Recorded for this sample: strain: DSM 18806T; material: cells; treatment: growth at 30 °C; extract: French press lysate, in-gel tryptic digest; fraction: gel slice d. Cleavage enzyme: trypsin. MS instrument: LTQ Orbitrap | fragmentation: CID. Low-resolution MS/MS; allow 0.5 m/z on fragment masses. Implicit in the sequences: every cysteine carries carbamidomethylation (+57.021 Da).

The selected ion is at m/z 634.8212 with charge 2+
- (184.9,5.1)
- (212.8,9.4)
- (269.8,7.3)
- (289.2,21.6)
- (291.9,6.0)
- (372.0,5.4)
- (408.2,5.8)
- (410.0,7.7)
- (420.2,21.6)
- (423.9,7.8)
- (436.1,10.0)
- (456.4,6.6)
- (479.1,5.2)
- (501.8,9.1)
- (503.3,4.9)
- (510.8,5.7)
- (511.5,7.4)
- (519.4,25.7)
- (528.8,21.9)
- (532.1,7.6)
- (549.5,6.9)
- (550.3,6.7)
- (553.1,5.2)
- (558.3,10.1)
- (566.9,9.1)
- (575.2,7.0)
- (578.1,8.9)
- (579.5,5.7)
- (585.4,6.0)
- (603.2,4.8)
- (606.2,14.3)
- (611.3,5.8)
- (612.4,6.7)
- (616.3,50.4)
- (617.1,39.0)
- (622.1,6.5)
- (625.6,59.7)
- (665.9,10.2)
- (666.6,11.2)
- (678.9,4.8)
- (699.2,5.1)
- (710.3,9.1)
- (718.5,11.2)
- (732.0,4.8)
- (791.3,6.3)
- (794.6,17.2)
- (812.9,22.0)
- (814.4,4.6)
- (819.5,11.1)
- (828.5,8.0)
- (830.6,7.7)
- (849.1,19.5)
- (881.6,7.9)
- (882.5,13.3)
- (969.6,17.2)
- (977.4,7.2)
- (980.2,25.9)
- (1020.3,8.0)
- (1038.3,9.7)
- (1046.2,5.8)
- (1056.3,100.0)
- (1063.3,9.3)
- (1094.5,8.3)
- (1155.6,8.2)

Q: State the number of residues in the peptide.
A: 11 residues long.

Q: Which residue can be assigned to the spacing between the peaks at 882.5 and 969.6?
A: The separation is 87.1, consistent with serine (S) at residue mass 87.0.

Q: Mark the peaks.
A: 1056.3 y9, 625.6 prec-H2O 2+, 519.4 y4, 528.8 y9 2+, 420.2 y3, 289.2 y2, 969.6 y8, 882.5 y7, 1094.5 b10, 1155.6 y10, 456.4 b5-H2O, 585.4 b6-H2O, 603.2 b6

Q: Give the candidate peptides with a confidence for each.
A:
1. IVSSSEFVMNR	0.99

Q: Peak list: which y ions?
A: y2, y3, y4, y7, y8, y9 and y10.

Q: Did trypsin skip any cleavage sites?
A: No missed cleavages.